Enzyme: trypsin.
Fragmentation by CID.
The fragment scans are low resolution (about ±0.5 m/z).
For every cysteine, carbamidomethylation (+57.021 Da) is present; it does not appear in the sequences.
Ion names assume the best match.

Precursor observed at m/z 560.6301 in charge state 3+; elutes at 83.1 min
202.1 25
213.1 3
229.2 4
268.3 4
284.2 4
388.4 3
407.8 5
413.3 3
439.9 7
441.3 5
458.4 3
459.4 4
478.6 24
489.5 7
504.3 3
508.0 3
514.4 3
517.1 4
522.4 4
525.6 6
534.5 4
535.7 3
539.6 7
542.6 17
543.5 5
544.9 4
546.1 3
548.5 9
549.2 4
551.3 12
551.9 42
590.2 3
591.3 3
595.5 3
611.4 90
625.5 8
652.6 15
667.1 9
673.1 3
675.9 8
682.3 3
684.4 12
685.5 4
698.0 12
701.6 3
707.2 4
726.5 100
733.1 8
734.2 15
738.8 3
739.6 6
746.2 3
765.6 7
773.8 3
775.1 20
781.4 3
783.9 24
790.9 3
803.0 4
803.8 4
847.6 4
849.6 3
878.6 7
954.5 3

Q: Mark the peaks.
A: 268.3 -> y2, 388.4 -> y7++, 611.4 -> y11++, 675.9 -> y12++, 726.5 -> y13++, 783.9 -> y14++, 229.2 -> b2, 667.1 -> y12-H2O++, 698.0 -> b13-H2O++

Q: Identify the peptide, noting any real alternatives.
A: IDTEPYSVHLAGELK(+8)
Conf.: 99%

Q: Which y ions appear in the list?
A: y2, y7, y11, y12, y13 and y14.

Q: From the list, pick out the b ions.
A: b2.

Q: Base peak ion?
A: That peak, m/z 726.5, is y13++: the last 13 residues (TEPYSVHLAGELK), charge 2+.

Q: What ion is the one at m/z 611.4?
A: For m/z 611.4, the assignment is y11++: the last 11 residues (PYSVHLAGELK), charge 2+.